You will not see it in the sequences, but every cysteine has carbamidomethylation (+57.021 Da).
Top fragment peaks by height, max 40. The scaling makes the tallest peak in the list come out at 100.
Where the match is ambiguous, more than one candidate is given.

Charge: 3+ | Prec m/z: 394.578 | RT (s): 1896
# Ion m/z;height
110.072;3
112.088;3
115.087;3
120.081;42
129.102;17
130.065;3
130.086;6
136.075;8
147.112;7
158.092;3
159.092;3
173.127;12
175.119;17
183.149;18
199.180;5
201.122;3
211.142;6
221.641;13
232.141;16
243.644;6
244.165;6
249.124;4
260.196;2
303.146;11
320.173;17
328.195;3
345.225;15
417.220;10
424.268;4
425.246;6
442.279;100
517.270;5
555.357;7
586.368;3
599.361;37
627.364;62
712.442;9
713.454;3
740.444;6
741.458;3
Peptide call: YRPPIIPIGR
Confidence: secure, 99%
Modifications: none | Molecular formula: C56H92N16O12 | Neutral mass: 1180.712 Da | Residues the ladder does not order: Y1-R2, P4-I5
Peak identities: 112.088 (R-NH3 immonium), 136.075 (Y immonium), 158.092 (y1-NH3), 175.119 (y1), 183.149 (PI-CO internal), 211.142 (PI internal), 221.641 (y4++), 232.141 (y2), 249.124 (b4-NH3++), 303.146 (b2-NH3), 320.173 (b2), 328.195 (y3-NH3), 345.225 (y3), 417.220 (b3), 424.268 (y4-H2O), 425.246 (y4-NH3), 442.279 (y4), 555.357 (y5), 627.364 (b5), 740.444 (b6)

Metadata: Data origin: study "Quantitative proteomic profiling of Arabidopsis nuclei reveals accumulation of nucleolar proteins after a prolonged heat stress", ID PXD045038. The sample analysed here came from Arabidopsis thaliana. The sample: strain: Col-0; material: seedling nuclei; time: 15-day-old seedlings; medium: MS medium with 1% sucrose; extract: nuclear protein extract. The protease here was trypsin. Spectrometer: Q Exactive Plus.